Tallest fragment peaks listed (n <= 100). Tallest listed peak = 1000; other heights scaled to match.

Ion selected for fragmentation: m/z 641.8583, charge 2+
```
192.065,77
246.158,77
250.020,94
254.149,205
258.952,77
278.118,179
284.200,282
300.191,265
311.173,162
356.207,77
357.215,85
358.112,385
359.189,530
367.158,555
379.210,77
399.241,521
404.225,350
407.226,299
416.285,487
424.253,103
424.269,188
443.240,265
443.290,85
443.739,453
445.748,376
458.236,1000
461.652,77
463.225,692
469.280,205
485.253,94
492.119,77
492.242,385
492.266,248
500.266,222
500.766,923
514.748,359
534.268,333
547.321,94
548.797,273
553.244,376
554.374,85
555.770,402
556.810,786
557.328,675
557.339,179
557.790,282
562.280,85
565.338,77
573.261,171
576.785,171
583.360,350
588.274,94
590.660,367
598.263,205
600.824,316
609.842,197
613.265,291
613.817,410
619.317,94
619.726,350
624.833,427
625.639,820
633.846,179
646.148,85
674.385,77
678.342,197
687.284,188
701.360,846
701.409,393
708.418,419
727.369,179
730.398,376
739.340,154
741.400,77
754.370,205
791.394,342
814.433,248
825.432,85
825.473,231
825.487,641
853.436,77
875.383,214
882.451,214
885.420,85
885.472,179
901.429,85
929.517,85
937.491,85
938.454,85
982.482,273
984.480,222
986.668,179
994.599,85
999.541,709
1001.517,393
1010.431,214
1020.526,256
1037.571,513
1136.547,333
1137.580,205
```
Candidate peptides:
1) GIINAIKDPDAR, near certain
Modified residues: none
Calculated mass: 1281.7041 Da
Mass error: -1.6 ppm
Intensity explained: 25%
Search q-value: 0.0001
Source protein: NADH dehydrogenase [ubiquinone] 1 alpha subcomplex subunit 9, mitochondrial (NDUFA9, P34943)
Taxon: Bos taurus
Precursor neutral mass: 1281.702 Da
Matched peaks: {"246.158": "y(2)", "284.200": "b(3)", "357.215": "internal-IKD", "443.240": "y(8)^2", "458.236": "y(4)", "469.280": "b(5)", "500.266": "y(9)^2", "556.810": "y(10)^2", "565.338": "b(6)-NH3", "573.261": "y(5)", "701.360": "y(6)", "814.433": "y(7)", "825.487": "b(8)", "885.472": "y(8)", "982.482": "y(9)-NH3", "999.541": "y(9)", "1020.526": "b(10)-NH3", "1037.571": "b(10)"}

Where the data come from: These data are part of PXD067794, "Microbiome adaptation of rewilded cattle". Source organism: Bos taurus. Cleavage enzyme: trypsin. Acquired on timsTOF Pro.